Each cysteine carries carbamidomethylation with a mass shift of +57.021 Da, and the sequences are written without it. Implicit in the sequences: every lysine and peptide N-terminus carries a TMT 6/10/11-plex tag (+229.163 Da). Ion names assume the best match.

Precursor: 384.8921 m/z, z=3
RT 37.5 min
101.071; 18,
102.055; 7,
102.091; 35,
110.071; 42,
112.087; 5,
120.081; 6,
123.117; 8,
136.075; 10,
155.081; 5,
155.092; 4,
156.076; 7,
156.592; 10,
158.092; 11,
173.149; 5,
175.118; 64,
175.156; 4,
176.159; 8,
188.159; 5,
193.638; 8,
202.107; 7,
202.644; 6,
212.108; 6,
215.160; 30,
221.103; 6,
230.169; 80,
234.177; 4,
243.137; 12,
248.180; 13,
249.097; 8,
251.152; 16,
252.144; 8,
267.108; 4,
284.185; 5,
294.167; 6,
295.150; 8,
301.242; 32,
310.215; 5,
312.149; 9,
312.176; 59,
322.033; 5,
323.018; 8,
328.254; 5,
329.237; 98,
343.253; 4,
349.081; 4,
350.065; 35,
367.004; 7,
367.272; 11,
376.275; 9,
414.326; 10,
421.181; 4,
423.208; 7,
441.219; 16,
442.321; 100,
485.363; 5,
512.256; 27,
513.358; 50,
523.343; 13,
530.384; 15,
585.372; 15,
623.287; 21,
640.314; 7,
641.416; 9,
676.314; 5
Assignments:
101.071: imm(Q)
102.055: imm(E)
110.071: imm(H)
112.087: imm(R-NH3)
156.592: y2^2
158.092: y1-NH3
175.118: y1
212.108: y3-H2O^2
230.169: whole tag
249.097: internal-EH-H2O
267.108: internal-EH
294.167: y2-H2O
295.150: y2-NH3
301.242: a1
312.149: y5-NH3^2
312.176: y2
329.237: b1
414.326: a2
423.208: y3-H2O
441.219: y3
442.321: b2
485.363: a3
512.256: y4
513.358: b3
623.287: y5-NH3
640.314: y5
641.416: b4
Rank 1: VLAQAEHR
Confidence: secure, 99%
Calculated monoisotopic mass: 1151.6614 Da | Precursor mass error: -6.0 ppm | Protein: Protein mono-ADP-ribosyltransferase PARP10 (Parp10, Q8CIE4) | Location: 62-69 | Organism: Mus musculus

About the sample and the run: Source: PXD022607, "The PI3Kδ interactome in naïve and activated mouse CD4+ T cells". Species sampled: Mus musculus. Recorded for this sample: material: CD4+ T cell blasts; extract: streptavidin affinity purification; mixed: p110δ-AviTag vs control pull-down, unstimulated vs TCR-stimulated. The protease here was trypsin. Fragmentation by HCD; spectra measured on Q Exactive Plus.